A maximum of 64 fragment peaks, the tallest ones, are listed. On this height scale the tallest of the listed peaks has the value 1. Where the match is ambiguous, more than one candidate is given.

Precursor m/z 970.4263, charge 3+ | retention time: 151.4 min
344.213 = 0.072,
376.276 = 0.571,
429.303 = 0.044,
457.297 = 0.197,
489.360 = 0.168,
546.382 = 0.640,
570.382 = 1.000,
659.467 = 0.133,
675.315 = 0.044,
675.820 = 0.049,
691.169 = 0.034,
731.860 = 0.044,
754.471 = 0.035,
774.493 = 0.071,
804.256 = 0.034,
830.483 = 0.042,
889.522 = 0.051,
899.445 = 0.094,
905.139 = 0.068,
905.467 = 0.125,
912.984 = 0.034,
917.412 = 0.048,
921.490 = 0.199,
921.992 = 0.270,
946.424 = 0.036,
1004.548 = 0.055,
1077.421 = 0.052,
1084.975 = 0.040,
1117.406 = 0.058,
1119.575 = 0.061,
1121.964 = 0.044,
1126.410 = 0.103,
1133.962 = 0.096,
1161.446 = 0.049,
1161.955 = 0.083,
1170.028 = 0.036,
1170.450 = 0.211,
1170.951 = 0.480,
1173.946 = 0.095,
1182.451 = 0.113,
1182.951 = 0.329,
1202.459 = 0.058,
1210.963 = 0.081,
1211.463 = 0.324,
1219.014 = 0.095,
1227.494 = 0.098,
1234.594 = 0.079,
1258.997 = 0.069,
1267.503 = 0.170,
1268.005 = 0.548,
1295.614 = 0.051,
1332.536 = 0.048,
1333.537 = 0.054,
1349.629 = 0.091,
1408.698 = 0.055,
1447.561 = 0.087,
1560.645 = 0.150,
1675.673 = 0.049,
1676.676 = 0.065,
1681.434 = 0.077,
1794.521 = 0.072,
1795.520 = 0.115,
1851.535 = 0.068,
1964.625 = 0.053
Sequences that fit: {"(+229.16)-NILPSDS(+79.97)S(+79.97)EDLDDDDDDLGLK(+229.16)": "65%", "(+229.16)-NILPS(+79.97)DS(+79.97)SEDLDDDDDDLGLK(+229.16)": "20%", "(+229.16)-NILPS(+79.97)DSS(+79.97)EDLDDDDDDLGLK(+229.16)": "10%"}
Taxon: Plasmodium falciparum
Observed mass: 2908.257 Da
Matched peaks, taking the likeliest candidate: [(344.21, "b1"), (376.28, "y1"), (429.30, "a2"), (457.30, "b2"), (489.36, "y2"), (546.38, "y3"), (570.38, "b3"), (659.47, "y4"), (675.32, "y10^2+"), (675.82, "y10^2+ M+1"), (731.86, "y11^2+"), (754.47, "b5"), (774.49, "y5"), (889.52, "y6"), (1004.55, "y7"), (1119.58, "y8"), (1161.45, "y18-H2O^2+"), (1161.96, "y18-H2O^2+ M+1"), (1170.45, "y18^2+"), (1170.95, "y18^2+ M+1"), (1234.59, "y9"), (1332.54, "b9"), (1333.54, "b9 M+1"), (1349.63, "y10"), (1447.56, "b10"), (1560.65, "b11"), (1675.67, "b12"), (1676.68, "b12 M+1")]

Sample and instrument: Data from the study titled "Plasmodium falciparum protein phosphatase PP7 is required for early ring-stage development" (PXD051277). Derived from Plasmodium falciparum 3D7. Experimental condition: strain: 3D7 DiCre PP7-HA:loxP; material: schizonts (saponin-lysed parasite pellet); medium: RPMI 1640 with Albumax II in human erythrocytes; extract: SMOAC phosphopeptide enrichment, basic reversed-phase fractionation; tmt channels: vehicle (DMSO) vs rapamycin-induced PP7 disruption, 5 each; fraction: fraction 4. The protease used was trypsin. Acquisition: CID on Orbitrap Eclipse.